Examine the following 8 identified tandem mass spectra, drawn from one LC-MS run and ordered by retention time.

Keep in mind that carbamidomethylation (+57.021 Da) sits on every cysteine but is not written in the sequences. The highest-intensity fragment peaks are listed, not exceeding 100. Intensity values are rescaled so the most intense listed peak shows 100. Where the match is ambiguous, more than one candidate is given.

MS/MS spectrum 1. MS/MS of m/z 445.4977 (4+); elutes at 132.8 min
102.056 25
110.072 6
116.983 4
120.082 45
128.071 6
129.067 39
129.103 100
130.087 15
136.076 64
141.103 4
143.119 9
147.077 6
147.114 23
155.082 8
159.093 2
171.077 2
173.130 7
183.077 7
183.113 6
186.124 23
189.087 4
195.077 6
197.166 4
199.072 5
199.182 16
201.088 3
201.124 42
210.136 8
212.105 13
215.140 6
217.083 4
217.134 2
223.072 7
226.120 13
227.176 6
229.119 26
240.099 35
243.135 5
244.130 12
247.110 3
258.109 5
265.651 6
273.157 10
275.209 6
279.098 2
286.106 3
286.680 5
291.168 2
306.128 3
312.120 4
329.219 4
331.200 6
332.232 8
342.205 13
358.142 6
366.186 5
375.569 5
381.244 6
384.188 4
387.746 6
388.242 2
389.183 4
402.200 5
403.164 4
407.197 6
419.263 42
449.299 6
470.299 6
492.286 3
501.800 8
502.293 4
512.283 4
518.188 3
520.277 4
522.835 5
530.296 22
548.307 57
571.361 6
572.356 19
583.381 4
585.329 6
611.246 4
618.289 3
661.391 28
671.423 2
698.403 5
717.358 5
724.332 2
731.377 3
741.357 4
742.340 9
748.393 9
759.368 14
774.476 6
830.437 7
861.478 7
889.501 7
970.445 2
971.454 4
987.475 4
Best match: EQYDKILDLIESGKK
Match probability: 99%
Intensity explained: 51% | Observed mass: 1777.962 Da
What each peak is: {"y1-H2O": 129.10, "Y immonium": 136.08, "y5": 548.31, "y4": 419.26, "b2-H2O": 240.10, "y6": 661.39, "a1": 102.06, "y1": 147.11, "y5-H2O": 530.30, "y1-NH3": 130.09, "b6-H2O": 759.37, "internal ILD": 342.21, "internal SGK": 273.16, "y3": 332.23, "y4^2+": 210.14, "y9^2+": 501.80, "y8": 889.50, "internal DKIL": 470.30, "y2": 275.21, "y7": 774.48, "y6^2+": 331.20, "internal YDK": 407.20, "y5-H2O^2+": 265.65, "y7^2+": 387.75, "internal ESGK": 402.20, "b2": 258.11, "b8-H2O": 987.48, "internal YDKI": 520.28, "b3-H2O": 403.16, "b4-H2O": 518.19}

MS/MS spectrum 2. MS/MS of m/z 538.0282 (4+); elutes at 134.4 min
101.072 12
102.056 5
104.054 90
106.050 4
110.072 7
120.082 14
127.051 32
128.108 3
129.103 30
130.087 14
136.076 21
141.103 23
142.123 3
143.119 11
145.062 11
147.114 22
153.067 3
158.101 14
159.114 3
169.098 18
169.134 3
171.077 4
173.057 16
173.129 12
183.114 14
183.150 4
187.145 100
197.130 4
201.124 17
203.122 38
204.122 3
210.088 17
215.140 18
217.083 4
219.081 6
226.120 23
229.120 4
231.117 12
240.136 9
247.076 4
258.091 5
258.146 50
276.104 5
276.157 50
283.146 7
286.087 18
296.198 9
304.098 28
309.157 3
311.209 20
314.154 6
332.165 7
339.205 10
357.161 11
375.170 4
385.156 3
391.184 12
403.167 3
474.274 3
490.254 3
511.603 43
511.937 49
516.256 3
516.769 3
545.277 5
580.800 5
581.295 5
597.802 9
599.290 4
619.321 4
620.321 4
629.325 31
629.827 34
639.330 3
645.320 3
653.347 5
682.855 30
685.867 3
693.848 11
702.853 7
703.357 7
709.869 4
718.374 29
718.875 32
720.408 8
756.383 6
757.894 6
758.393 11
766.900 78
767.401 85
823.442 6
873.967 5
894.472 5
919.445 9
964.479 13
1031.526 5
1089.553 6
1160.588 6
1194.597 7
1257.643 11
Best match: GDMVTLPAGIYHRFTVDEK
Match probability: 99%
Intensity explained: 75% | Observed mass: 2148.084 Da
What each peak is: {"internal TL-CO": 187.15, "M immonium": 104.05, "y13^2+ 13C": 767.40, "y13^2+": 766.90, "y2": 276.16, "y2-H2O": 258.15, "y13^3+ 13C": 511.94, "y13^3+": 511.60, "internal MV-CO": 203.12, "y12^2+ 13C": 718.88, "y1-H2O": 129.10, "y11^2+": 682.86, "y12^2+": 718.37, "b3": 304.10, "internal PAG": 226.12, "internal PA-CO": 141.10, "y1": 147.11, "Y immonium": 136.08, "internal TL": 215.14, "b3-H2O": 286.09, "internal PA": 169.10, "internal VT": 201.12, "b2": 173.06, "F immonium": 120.08, "y1-NH3": 130.09, "internal VT-H2O": 183.11, "internal VT-CO": 173.13, "internal MV": 231.12, "y3": 391.18, "a2": 145.06, "y13-NH3^2+": 758.39, "internal LPAG": 339.21, "y9^2+": 597.80, "H immonium": 110.07, "y9": 1194.60, "internal MVT": 332.17, "internal MVT-H2O": 314.15, "y13-H2O^2+": 757.89, "internal DM-CO": 219.08, "y14^2+": 823.44, "y8": 1031.53, "a3": 276.10, "y7": 894.47, "E immonium": 102.06, "y15^2+": 873.97, "a4": 375.17, "internal DM": 247.08, "internal TL-H2O": 197.13, "b6-H2O": 599.29, "y4": 490.25, "b4": 403.17, "internal PAGIYH": 639.33, "b4-H2O": 385.16}

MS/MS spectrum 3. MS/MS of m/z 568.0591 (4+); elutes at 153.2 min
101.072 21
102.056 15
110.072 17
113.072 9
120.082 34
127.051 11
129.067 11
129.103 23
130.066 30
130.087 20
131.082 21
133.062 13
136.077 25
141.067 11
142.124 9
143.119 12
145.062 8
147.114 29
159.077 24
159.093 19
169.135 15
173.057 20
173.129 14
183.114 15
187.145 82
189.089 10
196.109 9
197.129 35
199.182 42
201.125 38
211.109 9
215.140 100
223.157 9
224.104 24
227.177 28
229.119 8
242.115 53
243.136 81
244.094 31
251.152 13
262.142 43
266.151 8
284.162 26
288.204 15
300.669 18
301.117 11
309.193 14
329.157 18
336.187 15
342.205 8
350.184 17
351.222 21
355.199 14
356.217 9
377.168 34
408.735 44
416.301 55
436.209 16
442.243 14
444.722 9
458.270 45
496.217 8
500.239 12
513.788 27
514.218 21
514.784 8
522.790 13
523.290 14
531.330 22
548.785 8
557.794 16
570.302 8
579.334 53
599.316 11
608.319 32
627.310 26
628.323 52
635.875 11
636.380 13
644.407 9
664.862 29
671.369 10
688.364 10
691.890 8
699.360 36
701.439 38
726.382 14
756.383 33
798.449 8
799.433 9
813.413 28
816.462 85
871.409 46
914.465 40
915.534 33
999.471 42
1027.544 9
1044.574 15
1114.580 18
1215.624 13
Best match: DGRLWAGDQILEVN(+0.98)GIDLRK
Match probability: 99%
Intensity explained: 44% | Observed mass: 2268.207 Da
What each peak is: {"y7": 816.46, "y3": 416.30, "y10^2+": 579.33, "b5": 628.32, "b8": 871.41, "y8^2+": 458.27, "y7^2+": 408.74, "b9": 999.47, "y6": 701.44, "b6": 699.36, "y8": 915.53, "b7": 756.38, "internal AGD": 244.09, "y1": 147.11, "y9-H2O^2+": 513.79, "y1-H2O": 129.10, "y4": 531.33, "Q immonium": 101.07, "y6^2+": 351.22, "b2": 173.06, "y1-NH3": 130.09, "W immonium": 159.09, "b3": 329.16, "b6^2+": 350.18, "b8^2+": 436.21, "E immonium": 102.06, "y9": 1044.57, "b4": 442.24, "y9^2+ 13C": 523.29, "y9^2+": 522.79, "y11^2+ 13C": 636.38, "b9^2+": 500.24, "internal GDQ": 301.12, "y11^2+": 635.88, "a6": 671.37, "y7-NH3": 799.43, "internal ILE": 356.22, "y9-NH3": 1027.54, "y5": 644.41, "a2": 145.06, "internal LEV": 342.21, "y7-H2O": 798.45}

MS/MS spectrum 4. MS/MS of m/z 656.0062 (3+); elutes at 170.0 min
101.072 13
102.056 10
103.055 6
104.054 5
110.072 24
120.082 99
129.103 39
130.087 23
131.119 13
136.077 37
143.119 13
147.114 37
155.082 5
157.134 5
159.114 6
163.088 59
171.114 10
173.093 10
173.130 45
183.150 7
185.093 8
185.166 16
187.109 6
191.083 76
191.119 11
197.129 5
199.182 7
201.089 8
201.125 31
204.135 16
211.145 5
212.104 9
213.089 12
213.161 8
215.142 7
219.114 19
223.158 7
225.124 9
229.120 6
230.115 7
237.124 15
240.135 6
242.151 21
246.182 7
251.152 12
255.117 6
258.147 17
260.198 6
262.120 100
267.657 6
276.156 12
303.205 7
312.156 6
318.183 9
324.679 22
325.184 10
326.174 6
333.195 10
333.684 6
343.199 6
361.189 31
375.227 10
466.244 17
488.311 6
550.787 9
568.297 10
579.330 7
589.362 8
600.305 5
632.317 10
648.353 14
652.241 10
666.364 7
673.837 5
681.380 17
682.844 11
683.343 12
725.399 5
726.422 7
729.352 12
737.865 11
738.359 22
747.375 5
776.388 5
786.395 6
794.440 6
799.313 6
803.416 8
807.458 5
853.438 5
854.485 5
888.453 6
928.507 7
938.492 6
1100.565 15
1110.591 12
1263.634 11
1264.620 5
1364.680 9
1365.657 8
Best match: (+43.01)-FAVLQTYGDTTHTLVEK
Match probability: 99%
Intensity explained: 63% | Observed mass: 1964.997 Da
What each peak is: {"b2": 262.12, "F immonium": 120.08, "b1": 191.08, "a1": 163.09, "y1-H2O": 129.10, "y1": 147.11, "Y immonium": 136.08, "internal VE-CO": 201.13, "b3": 361.19, "H immonium": 110.07, "y1-NH3": 130.09, "y13-NH3^2+": 738.36, "internal LQ": 242.15, "y2-H2O": 258.15, "internal VL-CO": 185.17, "y10": 1100.57, "internal AV-CO": 143.12, "Q immonium": 101.07, "y2": 276.16, "y12^2+ 13C": 683.34, "y11": 1263.63, "y13-H2O^2+": 737.87, "y12^2+": 682.84, "y11^2+": 632.32, "a3": 333.20, "internal AV": 171.11, "E immonium": 102.06, "y3": 375.23, "y12": 1364.68, "internal QT-H2O": 212.10, "y10^2+": 550.79, "y5": 589.36, "y14^2+": 803.42, "internal VL": 213.16, "y6": 726.42, "internal TL": 215.14, "internal QT": 230.12, "y8": 928.51, "internal VE": 229.12, "internal LQT": 343.20, "y4": 488.31, "y12-H2O^2+": 673.84, "internal TL-H2O": 197.13}

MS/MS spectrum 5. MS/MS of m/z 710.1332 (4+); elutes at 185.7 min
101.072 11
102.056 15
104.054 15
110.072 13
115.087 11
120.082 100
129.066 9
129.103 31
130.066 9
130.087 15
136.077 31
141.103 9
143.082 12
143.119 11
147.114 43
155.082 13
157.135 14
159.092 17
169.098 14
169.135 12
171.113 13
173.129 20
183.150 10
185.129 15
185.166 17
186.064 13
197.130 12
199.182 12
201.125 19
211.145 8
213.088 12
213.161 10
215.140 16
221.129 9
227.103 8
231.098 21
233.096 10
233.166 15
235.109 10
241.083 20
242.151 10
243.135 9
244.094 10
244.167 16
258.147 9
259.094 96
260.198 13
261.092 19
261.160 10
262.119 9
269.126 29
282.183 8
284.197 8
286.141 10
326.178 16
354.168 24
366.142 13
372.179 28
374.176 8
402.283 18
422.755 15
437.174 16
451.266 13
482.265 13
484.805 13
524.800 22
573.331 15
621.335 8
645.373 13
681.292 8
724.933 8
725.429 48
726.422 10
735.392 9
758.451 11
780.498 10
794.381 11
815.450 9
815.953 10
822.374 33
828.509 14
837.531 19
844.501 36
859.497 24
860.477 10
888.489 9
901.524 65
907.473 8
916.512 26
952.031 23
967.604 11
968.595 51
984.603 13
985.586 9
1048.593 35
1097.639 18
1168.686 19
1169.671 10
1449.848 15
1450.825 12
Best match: MEYDGILIAGGPGNPALAEPLIQN(+0.98)VRK
Match probability: 85%
Also possible: MEYDGILIAGGPGNPALAEPLIQ(+0.98)NVRK (prob. 15%)
Positional isomers that this scan does not fully resolve.
Intensity explained: 34% | Observed mass: 2836.504 Da
What each peak is for the leading candidate: {"y8": 968.60, "y13^2+": 725.43, "y1": 147.11, "b7": 822.37, "y1-H2O": 129.10, "Y immonium": 136.08, "internal PGN": 269.13, "y18^2+": 916.51, "y16^2+": 859.50, "y19^2+": 952.03, "y10": 1168.69, "b2": 261.09, "y9": 1097.64, "y3": 402.28, "y16^3+": 573.33, "E immonium": 102.06, "y1-NH3": 130.09, "y13": 1449.85, "M immonium": 104.05, "y5": 645.37, "y8^2+": 484.81, "internal PALAE": 482.27, "Q immonium": 101.07, "a7": 794.38, "y6": 758.45, "internal IAG": 242.15, "a2": 233.10, "internal DGI": 286.14, "internal PAL": 282.18, "internal GIL": 284.20}

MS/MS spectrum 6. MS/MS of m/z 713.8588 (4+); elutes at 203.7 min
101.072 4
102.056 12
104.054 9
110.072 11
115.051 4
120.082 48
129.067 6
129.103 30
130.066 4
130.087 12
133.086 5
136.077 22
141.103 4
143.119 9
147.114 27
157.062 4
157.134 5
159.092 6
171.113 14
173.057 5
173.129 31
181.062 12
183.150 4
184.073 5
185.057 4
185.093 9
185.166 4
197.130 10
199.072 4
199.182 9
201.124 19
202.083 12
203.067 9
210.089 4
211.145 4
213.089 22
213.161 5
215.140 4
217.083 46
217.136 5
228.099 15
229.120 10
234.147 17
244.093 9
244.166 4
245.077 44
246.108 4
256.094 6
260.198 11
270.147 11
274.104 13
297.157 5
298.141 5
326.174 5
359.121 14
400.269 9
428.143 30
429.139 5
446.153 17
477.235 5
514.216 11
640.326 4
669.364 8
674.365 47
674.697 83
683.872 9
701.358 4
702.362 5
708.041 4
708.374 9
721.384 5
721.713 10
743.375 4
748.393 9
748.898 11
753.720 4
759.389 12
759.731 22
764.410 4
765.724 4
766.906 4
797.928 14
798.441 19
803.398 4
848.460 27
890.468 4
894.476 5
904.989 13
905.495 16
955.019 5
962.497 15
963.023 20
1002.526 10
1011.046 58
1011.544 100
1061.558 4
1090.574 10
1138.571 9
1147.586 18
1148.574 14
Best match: DENSIN(+0.98)GTPDITVEIREHIQLNESK
Match probability: 98%
Intensity explained: 56% | Observed mass: 2851.406 Da
What each peak is: {"y17^2+ 13C": 1011.54, "y17^3+ 13C": 674.70, "y17^2+": 1011.05, "y17^3+": 674.37, "a2": 217.08, "b2": 245.08, "b4-H2O": 428.14, "y1-H2O": 129.10, "y14^2+": 848.46, "y1": 147.11, "y20^2+": 1147.59, "y2": 234.15, "b4": 446.15, "y15^2+ 13C": 905.50, "y16^2+": 962.50, "b3": 359.12, "y13^2+": 797.93, "internal N(+0.98)GT": 274.10, "y15^2+": 904.99, "E immonium": 102.06, "y1-NH3": 130.09, "H immonium": 110.07, "y12^2+ 13C": 748.90, "y17-NH3^2+": 1002.53, "y18^3+ 13C": 708.37, "y11^2+": 683.87, "y12^2+": 748.39, "y20-H2O^2+": 1138.57, "internal N(+0.98)GT-H2O": 256.09, "internal PDI": 326.17, "y4": 477.24, "Q immonium": 101.07, "y18^2+": 1061.56, "y18^3+": 708.04, "y6-NH3": 701.36}

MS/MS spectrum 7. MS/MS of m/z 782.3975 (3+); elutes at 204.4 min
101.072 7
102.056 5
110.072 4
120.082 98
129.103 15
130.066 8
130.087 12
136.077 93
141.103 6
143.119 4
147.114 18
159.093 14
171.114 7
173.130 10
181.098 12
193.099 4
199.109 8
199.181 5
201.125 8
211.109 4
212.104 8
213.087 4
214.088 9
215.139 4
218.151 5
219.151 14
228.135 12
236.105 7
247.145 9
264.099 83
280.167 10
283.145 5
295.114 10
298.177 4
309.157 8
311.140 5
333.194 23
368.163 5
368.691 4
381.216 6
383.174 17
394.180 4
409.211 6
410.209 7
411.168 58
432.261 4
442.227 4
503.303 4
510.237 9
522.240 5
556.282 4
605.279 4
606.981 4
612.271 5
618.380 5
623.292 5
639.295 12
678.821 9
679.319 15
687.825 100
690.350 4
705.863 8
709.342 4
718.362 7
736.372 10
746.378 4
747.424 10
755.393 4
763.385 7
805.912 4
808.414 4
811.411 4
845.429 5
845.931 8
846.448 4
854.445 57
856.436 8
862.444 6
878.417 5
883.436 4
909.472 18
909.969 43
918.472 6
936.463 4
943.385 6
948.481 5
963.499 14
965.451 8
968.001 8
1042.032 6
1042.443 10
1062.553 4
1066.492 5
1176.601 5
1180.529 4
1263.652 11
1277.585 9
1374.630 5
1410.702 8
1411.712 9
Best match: (+43.01)-GYFVQPTVFSNVTDEMRIAK
Match probability: 99%
Intensity explained: 63% | Observed mass: 2344.171 Da
What each peak is: {"F immonium": 120.08, "Y immonium": 136.08, "b2": 264.10, "b3": 411.17, "y15^2+": 854.45, "y16-NH3^2+": 909.97, "y1": 147.11, "y16-H2O^2+": 909.47, "a3": 383.17, "y1-H2O": 129.10, "y8": 963.50, "internal FV-CO": 219.15, "internal VQ": 228.14, "internal PT-H2O": 181.10, "y1-NH3": 130.09, "y11": 1263.65, "internal PTV-H2O": 280.17, "y6": 747.42, "internal FV": 247.15, "y12 13C": 1411.71, "b4": 510.24, "y17^2+": 968.00, "y2-NH3": 201.13, "internal PT": 199.11, "y12": 1410.70, "y12^2+": 705.86, "y15-NH3^2+": 845.93, "internal PT-CO": 171.11, "Q immonium": 101.07, "a2": 236.11, "internal YFV": 410.21, "y7": 862.44, "y16^2+": 918.47, "y7-NH3": 845.43, "internal YF-CO": 283.15, "internal YF": 311.14, "y5": 618.38, "y10": 1176.60, "E immonium": 102.06, "y2": 218.15, "y13^2+": 755.39, "y9": 1062.55, "y14^2+": 805.91, "internal PTV": 298.18, "y13-H2O^2+": 746.38}

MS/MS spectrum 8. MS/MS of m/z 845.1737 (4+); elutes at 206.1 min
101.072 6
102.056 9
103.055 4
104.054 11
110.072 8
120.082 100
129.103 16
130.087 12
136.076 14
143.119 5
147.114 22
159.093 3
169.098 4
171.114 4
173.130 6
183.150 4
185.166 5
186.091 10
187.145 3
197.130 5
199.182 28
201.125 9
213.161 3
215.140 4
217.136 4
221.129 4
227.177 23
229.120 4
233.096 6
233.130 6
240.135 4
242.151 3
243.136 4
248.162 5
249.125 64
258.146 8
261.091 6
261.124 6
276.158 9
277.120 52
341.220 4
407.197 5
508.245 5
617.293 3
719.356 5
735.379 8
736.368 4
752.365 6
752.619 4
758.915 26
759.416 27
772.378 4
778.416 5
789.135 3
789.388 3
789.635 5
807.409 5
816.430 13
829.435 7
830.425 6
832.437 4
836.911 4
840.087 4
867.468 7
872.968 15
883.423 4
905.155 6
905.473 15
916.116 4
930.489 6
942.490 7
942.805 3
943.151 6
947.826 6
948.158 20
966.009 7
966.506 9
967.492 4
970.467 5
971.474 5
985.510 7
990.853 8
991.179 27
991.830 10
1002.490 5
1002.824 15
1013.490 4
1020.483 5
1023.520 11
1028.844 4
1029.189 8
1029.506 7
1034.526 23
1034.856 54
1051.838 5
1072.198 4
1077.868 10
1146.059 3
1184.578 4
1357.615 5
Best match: FEMEQNLRQGVDADIN(+0.98)GLRQVLDNLTMEK
Match probability: 90%
Intensity explained: 66% | Observed mass: 3376.666 Da
What each peak is: {"F immonium": 120.08, "a2": 249.13, "b27^3+": 1034.86, "b2": 277.12, "y13^2+ 13C": 759.42, "b26^3+": 991.18, "y13^2+": 758.92, "y27^3+": 1034.53, "y1": 147.11, "y25^3+ 13C": 948.16, "y1-H2O": 129.10, "y15^2+": 872.97, "y14^2+": 816.43, "y1-NH3": 130.09, "y18^2+": 1023.52, "M immonium": 104.05, "b28^3+": 1077.87, "y2": 276.16, "internal DI-CO": 201.13, "y17^2+ 13C": 966.51, "E immonium": 102.06, "y26^3+": 990.85, "y2-H2O": 258.15, "y6": 735.38, "y22^3+": 829.44, "y17^2+": 966.01, "y24^3+": 905.16, "y25^3+": 947.83, "y16^2+": 930.49, "Q immonium": 101.07, "internal TM": 233.10, "internal EM": 261.09, "internal GL-CO": 143.12, "y4": 508.25, "internal LT-H2O": 197.13, "y3": 407.20, "internal VL-CO": 185.17, "internal LT": 215.14, "internal GL": 171.11, "internal QVL": 341.22, "internal DI": 229.12, "b10^2+": 617.29, "internal LT-CO": 187.15, "internal VL": 213.16}

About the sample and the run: The sample analysed here came from Homo sapiens. Experimental condition: method: Q Exactive, LC-MS/MS. Digestion was done with trypsin. Precursor fragmentation: HCD.